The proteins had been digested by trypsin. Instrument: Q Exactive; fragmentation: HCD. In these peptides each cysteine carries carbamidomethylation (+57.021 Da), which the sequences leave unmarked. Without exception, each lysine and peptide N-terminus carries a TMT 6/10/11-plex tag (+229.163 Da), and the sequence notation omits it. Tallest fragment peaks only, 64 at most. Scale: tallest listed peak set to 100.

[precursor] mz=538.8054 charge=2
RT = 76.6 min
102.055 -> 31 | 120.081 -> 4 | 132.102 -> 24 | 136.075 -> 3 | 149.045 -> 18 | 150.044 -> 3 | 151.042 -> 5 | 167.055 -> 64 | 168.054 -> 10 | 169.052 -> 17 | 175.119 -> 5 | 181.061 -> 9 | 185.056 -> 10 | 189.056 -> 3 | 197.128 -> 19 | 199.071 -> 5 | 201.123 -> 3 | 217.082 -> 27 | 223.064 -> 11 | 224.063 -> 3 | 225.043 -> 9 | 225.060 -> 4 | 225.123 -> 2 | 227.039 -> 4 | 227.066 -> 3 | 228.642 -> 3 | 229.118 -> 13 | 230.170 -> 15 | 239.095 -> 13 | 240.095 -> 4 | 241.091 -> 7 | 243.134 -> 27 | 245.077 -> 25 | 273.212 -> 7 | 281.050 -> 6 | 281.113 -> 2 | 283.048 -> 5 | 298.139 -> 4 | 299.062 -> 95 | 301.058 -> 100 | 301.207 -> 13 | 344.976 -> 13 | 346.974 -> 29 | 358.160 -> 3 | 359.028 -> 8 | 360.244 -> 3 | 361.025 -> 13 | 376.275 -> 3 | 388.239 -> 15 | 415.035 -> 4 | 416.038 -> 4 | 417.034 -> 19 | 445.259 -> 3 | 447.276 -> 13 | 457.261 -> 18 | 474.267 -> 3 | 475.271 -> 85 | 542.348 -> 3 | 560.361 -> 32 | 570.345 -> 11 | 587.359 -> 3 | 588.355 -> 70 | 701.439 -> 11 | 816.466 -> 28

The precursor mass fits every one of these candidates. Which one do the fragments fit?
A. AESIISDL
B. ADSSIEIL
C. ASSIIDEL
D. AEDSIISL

C (ASSIIDEL).

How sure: almost certain
Fragment annotation: b3 at 475.271, b4 at 588.355, a4 at 560.361, immonium E at 102.055, b6 at 816.466, y2-18 at 243.134, y1 at 132.102, b3-18 at 457.261, intact tag at 230.170, b2 at 388.239, a3 at 447.276, b1 at 301.207, b5 at 701.439, b4-18 at 570.345, a1 at 273.212, y3-18 at 358.160, a2 at 360.244